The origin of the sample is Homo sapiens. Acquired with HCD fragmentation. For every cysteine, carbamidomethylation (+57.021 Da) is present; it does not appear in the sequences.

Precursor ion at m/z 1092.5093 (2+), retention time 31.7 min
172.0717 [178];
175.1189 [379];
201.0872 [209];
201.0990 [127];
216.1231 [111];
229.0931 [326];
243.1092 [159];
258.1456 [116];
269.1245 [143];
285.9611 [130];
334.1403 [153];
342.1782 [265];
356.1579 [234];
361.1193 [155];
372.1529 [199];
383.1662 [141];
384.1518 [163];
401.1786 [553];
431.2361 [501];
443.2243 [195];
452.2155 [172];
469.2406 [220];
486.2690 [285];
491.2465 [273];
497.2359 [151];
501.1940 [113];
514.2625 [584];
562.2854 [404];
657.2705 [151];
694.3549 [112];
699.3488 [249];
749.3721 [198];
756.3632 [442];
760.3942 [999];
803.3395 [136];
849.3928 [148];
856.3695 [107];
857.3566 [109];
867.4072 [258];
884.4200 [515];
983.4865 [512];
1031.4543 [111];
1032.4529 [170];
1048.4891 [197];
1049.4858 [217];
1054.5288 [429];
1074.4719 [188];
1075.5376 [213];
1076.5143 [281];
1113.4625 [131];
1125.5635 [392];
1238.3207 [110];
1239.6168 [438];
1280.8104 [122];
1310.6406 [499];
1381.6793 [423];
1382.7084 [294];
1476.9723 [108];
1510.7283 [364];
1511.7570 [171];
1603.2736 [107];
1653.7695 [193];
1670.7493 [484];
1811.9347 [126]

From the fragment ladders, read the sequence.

Converting the precursor at m/z 1092.5093 (2+) to neutral mass gives 2183.004 Da.

y ladder, read from the C-terminal end, beginning with water plus a proton (19.018):
y 491.2465: +472.2287 = an unread stretch
y 562.2854: +71.0389 = A
y 699.3488: +137.0634 = H
y 756.3632: +57.0144 = G
y 884.4200: +128.0568 = Q
y 983.4865: +99.0665 = V
y 1054.5288: +71.0423 = A
y 1125.5635: +71.0347 = A
y 1239.6168: +114.0533 = N
y 1310.6406: +71.0238 = A
y 1381.6793: +71.0387 = A
y 1510.7283: +129.0490 = E
y 1670.7493: +160.0210 = C(+57.02)
What remains between the final y ion and the whole peptide (MH+)? 513.26 = an unread stretch

Starting from a proton (1.007), the b series reads from the N-terminus:
b 401.1786: +400.1713 = an unread stretch
b 514.2625: +113.0839 = L/I
b 803.3395: +289.0770 = possibly C(+57.02) + E (order not shown)

Putting the steps together: [400.1713 Da]LCEAANAAVQGHA[472.2287 Da]. This is not a full sequence. Mass does not tell L from I, so L stands for either.

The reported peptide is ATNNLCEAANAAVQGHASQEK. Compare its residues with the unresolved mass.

The gap of 400.1713 is ATNN, calculated 400.171.
The gap of 472.2287 is SQEK, calculated 472.228.
The peptide's calculated mass is 2183.003 Da.

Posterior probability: 0.99
Identified fragments:
491.2465 → y4+
562.2854 → y5+
699.3488 → y6+
756.3632 → y7+
884.4200 → y8+
983.4865 → y9+
1054.5288 → y10+
1125.5635 → y11+
1239.6168 → y12+
1310.6406 → y13+
1381.6793 → y14+
1510.7283 → y15+
1670.7493 → y16+
401.1786 → b4+
514.2625 → b5+
803.3395 → b7+
258.1456 → y2-H2O+
867.4072 → y8-NH3+
1048.4891 → y20-NH3++
269.1245 → b3-H2O+
383.1662 → b4-H2O+
384.1518 → b4-NH3+
497.2359 → b5-NH3+
657.2705 → b6-NH3+
856.3695 → b8-H2O+
857.3566 → b8-NH3+
1113.4625 → b11-NH3+
486.2690 → a5+
201.0872 → internal EA
201.0990 → internal NN-CO
229.0931 → internal NN
342.1782 → internal NNL
361.1193 → internal CEA
443.2243 → internal TNNL